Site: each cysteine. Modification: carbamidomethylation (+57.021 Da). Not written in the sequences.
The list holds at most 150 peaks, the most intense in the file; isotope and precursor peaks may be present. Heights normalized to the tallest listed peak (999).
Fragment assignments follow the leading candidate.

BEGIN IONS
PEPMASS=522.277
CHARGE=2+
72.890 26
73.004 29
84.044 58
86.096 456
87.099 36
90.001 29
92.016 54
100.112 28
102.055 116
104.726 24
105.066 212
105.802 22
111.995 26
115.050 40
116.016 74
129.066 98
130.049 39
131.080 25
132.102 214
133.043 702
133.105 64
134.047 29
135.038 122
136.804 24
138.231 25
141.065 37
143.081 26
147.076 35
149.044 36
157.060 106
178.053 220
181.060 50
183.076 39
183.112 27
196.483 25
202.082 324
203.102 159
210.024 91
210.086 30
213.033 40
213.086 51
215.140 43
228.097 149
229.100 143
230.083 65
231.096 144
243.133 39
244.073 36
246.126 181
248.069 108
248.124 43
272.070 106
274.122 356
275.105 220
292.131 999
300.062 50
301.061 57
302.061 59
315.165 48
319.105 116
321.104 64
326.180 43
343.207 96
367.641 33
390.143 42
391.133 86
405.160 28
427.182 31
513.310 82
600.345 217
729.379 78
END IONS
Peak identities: 343.207 (y(3) +PAR); 513.310 (y(5) +GI); 600.345 (y(6) +S); 729.379 (y(7) +E); 202.082 (b(2) +SN); 315.165 (b(3) +L); 326.180 (y(3)-NH3); 427.182 (b(4)-NH3); 84.044 (imm. E-H2O); 86.096 (imm. L/I); 102.055 (imm. E); 87.099 (imm. L/I M+1)
Leading candidate: SNLESGIPAR, probability 0.98
Share of listed intensity explained: 21%
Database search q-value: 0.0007

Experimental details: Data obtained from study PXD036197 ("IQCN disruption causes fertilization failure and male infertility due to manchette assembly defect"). Source organism: Mus musculus. The sample: strain: C57BL/6J; material: testis; time: 8 weeks of age; extract: calmodulin immunoprecipitation eluate. The protease here was trypsin. Run on Q Exactive HF. The software merged each recognised isotope cluster into one peak at charge 1.